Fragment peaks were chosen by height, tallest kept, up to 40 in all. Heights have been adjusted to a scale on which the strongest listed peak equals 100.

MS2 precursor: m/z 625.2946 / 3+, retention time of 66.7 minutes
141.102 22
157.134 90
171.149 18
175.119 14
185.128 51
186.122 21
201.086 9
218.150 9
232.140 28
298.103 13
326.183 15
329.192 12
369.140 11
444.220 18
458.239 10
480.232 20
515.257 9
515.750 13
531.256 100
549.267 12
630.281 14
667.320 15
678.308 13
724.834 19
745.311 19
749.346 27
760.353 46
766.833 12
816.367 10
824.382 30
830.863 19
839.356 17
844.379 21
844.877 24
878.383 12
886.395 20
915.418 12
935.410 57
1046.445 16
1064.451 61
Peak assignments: 175.119 -> y1, 232.140 -> y2, 329.192 -> y3, 458.239 -> y4, 630.281 -> y6, 745.311 -> y7, 844.379 -> y8, 915.418 -> y9, 766.833 -> y14++, 816.367 -> y15++, 844.877 -> y16++, 186.122 -> b1, 480.232 -> b8++, 515.750 -> b9++
Top hit: (cam)-KGVSYTEHAVDGDEPGR
ID confidence: toss-up, 60%
Competing matches: K(cam)GVSYTEHAVDGDEPGR, long shot, 30%
The fragments leave the site open.
Precursor neutral mass: 1872.862 Da

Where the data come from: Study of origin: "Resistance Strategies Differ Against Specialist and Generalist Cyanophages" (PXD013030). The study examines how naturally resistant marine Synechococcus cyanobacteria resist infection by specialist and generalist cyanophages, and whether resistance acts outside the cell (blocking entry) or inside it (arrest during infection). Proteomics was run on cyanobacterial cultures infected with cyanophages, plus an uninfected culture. Conditions of this sample: organism: Synechococcus; treatment: cyanophage infection. Digest: trypsin. Spectra from Q Exactive, fragmentation method HCD.